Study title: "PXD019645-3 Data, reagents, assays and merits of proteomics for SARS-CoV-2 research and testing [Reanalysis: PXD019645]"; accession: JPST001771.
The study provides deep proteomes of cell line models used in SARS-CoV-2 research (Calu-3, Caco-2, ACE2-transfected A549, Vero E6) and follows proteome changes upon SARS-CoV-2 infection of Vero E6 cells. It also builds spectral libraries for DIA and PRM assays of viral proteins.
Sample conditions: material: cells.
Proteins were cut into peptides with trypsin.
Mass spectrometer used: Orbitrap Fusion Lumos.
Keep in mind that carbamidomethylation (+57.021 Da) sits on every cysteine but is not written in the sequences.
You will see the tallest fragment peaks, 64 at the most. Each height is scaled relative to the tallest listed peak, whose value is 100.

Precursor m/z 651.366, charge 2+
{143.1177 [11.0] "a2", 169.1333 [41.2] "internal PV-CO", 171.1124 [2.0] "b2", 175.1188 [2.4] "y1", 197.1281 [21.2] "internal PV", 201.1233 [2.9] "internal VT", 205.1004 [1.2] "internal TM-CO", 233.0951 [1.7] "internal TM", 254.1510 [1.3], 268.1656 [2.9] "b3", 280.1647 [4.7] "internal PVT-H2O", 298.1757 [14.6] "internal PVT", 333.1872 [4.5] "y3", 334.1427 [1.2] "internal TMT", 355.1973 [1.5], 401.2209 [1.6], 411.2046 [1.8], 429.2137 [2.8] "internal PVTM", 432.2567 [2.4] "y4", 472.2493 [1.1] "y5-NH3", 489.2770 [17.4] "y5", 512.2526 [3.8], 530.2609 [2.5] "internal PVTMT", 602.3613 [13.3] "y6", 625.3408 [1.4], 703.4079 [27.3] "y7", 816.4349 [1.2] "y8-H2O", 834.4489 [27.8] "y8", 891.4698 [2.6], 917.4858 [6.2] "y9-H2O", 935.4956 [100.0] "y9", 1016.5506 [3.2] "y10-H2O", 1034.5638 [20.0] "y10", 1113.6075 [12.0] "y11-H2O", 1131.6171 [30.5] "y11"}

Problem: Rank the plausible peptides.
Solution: GIPVTMTIGVGTR
Assignment confidence: confident